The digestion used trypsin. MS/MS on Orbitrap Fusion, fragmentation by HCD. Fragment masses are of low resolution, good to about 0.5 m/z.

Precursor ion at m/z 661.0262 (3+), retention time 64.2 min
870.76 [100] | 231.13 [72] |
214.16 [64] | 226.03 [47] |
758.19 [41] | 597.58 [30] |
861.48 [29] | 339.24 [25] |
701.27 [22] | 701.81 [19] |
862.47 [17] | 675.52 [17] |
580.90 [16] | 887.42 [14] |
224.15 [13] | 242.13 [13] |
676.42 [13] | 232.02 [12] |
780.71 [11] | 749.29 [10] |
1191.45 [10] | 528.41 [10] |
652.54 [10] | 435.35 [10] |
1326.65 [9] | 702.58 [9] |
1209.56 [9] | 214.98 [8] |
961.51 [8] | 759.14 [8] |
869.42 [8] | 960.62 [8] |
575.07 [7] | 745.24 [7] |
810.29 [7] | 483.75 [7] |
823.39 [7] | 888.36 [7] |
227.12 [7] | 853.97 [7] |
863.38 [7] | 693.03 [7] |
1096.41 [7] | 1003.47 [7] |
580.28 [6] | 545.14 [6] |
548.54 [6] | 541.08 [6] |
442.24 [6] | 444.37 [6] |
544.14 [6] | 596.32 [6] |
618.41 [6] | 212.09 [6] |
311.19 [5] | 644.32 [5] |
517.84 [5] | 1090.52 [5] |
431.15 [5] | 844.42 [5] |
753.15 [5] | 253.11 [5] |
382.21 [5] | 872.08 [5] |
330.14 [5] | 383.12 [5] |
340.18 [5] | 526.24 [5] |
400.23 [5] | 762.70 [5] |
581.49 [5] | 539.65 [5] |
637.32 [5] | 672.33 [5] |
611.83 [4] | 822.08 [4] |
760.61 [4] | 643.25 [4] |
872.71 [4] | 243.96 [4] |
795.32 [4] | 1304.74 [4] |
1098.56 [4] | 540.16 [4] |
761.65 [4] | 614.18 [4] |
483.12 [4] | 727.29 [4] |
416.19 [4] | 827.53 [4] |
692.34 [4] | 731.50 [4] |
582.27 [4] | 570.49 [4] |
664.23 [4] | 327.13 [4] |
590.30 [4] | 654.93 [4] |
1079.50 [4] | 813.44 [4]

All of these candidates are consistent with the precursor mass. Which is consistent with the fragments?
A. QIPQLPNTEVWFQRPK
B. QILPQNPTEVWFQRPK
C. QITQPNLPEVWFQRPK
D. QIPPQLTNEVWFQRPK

QIPQLPNTEVWFQRPK, choice A.

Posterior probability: 99%
Assigned peaks:
400.23	y3
528.41	y4
675.52	y5
861.48	y6
960.62	y7
1304.74	y10
701.27	y11++
758.19	y12++
822.08	y13++
870.76	y14++
580.90	y14+++
242.13	b2
339.24	b3
580.28	b5
869.42	b14++
226.03	y2-H2O
224.15	b2-H2O
214.16	a2
862.47	y6 13C